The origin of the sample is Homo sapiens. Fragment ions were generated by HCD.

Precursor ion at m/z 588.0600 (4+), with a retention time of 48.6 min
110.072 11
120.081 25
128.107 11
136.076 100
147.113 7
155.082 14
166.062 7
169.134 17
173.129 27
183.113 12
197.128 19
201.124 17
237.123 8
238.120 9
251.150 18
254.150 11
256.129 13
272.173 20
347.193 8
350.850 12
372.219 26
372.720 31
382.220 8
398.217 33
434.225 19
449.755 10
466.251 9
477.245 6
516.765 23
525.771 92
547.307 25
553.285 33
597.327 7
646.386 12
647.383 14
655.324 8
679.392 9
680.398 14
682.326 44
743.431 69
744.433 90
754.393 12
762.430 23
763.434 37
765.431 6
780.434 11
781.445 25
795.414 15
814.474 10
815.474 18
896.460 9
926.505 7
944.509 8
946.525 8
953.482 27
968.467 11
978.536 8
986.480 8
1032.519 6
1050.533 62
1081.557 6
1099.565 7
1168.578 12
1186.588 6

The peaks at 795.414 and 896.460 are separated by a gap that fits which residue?
For a gap of 101.046, the match is threonine (T), with residue mass 101.048.

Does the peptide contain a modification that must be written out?
None to report.

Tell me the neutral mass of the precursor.
Evaluating 4 × (m/z − 1.00728) gives 2348.211 Da.

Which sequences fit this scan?
* VTALTHMPTFSIPGTLESGHPR	90%

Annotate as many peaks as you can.
- H immonium, 110.072
- F immonium, 120.081
- a(2), 173.129
- b(2)-H2O, 183.113
- b(2), 201.124
- internal PGT-H2O, 238.120
- b(3)-H2O, 254.150
- internal PGT, 256.129
- y(2), 272.173
- y(10)+++, 350.850
- y(4), 466.251
- y(9)++, 477.245
- y(10)-H2O++, 516.765
- y(10)++, 525.771
- y(5), 553.285
- y(6), 682.326
- b(7), 754.393
- y(7), 795.414
- y(8), 896.460
- y(9), 953.482
- y(10)-H2O, 1032.519
- y(10), 1050.533
- b(10)-H2O, 1081.557
- b(10), 1099.565
- b(11)-H2O, 1168.578
- b(11), 1186.588

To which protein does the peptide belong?
Sialic acid-binding Ig-like lectin 12 (SIGLEC12, Q96PQ1), residues 268 to 289.

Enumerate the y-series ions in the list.
y2, y4, y5, y6, y7, y8, y9 and y10.

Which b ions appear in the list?
b2, b7, b10 and b11.